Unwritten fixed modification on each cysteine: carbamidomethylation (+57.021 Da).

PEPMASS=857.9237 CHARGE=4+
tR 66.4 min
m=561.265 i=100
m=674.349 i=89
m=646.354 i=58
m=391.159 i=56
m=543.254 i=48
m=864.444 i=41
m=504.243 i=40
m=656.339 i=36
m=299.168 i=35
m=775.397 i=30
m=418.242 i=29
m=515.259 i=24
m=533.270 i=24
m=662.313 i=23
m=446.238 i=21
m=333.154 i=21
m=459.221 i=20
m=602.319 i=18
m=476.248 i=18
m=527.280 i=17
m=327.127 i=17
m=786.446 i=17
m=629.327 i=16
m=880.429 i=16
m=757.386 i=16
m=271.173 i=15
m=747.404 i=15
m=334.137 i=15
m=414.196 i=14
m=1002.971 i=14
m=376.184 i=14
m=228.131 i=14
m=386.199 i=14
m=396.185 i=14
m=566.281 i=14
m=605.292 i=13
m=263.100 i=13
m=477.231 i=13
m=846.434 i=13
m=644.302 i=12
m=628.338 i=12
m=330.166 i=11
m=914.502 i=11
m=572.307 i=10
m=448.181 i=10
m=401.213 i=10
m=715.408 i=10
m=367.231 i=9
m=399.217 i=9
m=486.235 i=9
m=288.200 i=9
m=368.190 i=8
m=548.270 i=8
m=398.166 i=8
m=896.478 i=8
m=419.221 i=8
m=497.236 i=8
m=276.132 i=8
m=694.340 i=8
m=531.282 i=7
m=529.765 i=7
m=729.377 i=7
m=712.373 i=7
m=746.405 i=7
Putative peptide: KYLSQEATHVLDSTEGMNPNDALQALAQQQK (strong)
PTMs: none | Calculated mass: 3427.6678 Da | Cleavages seen: 8 of 30 | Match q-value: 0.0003 | Protein: Internal virion protein (gp36, A9J7C3) | Precursor neutral mass: 3427.666 Da | Order taken from the database: K1-H9, V10-G16, M17-N18, P19-L23, Q28-K31
Fragment assignments:
m=561.265 i=100 "?"
m=674.349 i=89 "?"
m=646.354 i=58 "?"
m=391.159 i=56 "?"
m=543.254 i=48 "?"
m=864.444 i=41 "?"
m=504.243 i=40 "?"
m=656.339 i=36 "?"
m=299.168 i=35 "?"
m=775.397 i=30 "?"
m=418.242 i=29 "?"
m=515.259 i=24 "?"
m=533.270 i=24 "?"
m=662.313 i=23 "?"
m=446.238 i=21 "?"
m=333.154 i=21 "?"
m=459.221 i=20 "?"
m=602.319 i=18 "y5"
m=476.248 i=18 "?"
m=527.280 i=17 "?"
m=327.127 i=17 "?"
m=786.446 i=17 "y7"
m=629.327 i=16 "?"
m=880.429 i=16 "b16++"
m=757.386 i=16 "?"
m=271.173 i=15 "?"
m=747.404 i=15 "?"
m=334.137 i=15 "?"
m=414.196 i=14 "?"
m=1002.971 i=14 "b18++"
m=376.184 i=14 "?"
m=228.131 i=14 "?"
m=386.199 i=14 "y3-NH3"
m=396.185 i=14 "?"
m=566.281 i=14 "?"
m=605.292 i=13 "?"
m=263.100 i=13 "?"
m=477.231 i=13 "?"
m=846.434 i=13 "?"
m=644.302 i=12 "?"
m=628.338 i=12 "?"
m=330.166 i=11 "?"
m=914.502 i=11 "y8"
m=572.307 i=10 "?"
m=448.181 i=10 "?"
m=401.213 i=10 "?"
m=715.408 i=10 "y6"
m=367.231 i=9 "?"
m=399.217 i=9 "?"
m=486.235 i=9 "?"
m=288.200 i=9 "?"
m=368.190 i=8 "?"
m=548.270 i=8 "?"
m=398.166 i=8 "?"
m=896.478 i=8 "?"
m=419.221 i=8 "?"
m=497.236 i=8 "?"
m=276.132 i=8 "?"
m=694.340 i=8 "?"
m=531.282 i=7 "y4"
m=529.765 i=7 "b9++"
m=729.377 i=7 "?"
m=712.373 i=7 "?"
m=746.405 i=7 "?"

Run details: Material from Pseudomonas phage LUZ19 was analysed. Enzymatic digestion was performed using trypsin. The mass spectrometer used for acquisition was impact II.